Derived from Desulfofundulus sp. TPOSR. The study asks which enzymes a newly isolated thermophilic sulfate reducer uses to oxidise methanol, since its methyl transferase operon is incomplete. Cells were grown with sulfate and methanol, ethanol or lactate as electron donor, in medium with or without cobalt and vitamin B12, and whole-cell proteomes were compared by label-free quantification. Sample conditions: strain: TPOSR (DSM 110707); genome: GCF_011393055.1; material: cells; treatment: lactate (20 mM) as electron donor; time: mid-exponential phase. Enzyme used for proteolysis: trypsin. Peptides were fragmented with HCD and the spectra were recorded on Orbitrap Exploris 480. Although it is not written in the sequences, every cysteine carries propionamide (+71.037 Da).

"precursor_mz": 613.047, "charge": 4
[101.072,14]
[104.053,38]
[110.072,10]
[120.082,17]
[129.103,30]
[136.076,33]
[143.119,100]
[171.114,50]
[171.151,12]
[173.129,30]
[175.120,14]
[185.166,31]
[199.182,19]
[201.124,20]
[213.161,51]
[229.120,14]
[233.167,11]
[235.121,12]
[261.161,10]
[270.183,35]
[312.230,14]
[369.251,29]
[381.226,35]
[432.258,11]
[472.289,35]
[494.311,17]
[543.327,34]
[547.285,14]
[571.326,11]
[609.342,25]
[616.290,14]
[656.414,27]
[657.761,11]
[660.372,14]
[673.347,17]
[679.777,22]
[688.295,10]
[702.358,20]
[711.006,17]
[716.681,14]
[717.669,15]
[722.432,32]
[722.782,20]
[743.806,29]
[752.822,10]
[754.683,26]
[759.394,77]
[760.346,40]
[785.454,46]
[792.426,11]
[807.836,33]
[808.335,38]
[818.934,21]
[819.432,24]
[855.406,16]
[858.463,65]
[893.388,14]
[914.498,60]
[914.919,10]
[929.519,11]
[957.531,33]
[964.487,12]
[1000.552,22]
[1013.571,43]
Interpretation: GLMTTVHSYTNDQQILDLPHK, carrying a calcium ion in place of two protons (+37.947 Da) at an undetermined site, 90%
Ions assigned:
381.226,y3
494.311,y4
609.342,y5
722.432,y6
855.406,y14^2
616.290,y15^3
716.681,y18^3
760.346,y19^3
171.114,b2
679.777,b12^2
743.806,b13^2
807.836,b14^2
129.103,y1-H2O
914.919,y15-H2O^2
143.119,a2
101.072,immonium Q
104.053,immonium M
110.072,immonium H
136.076,immonium Y
808.335,b14^2+i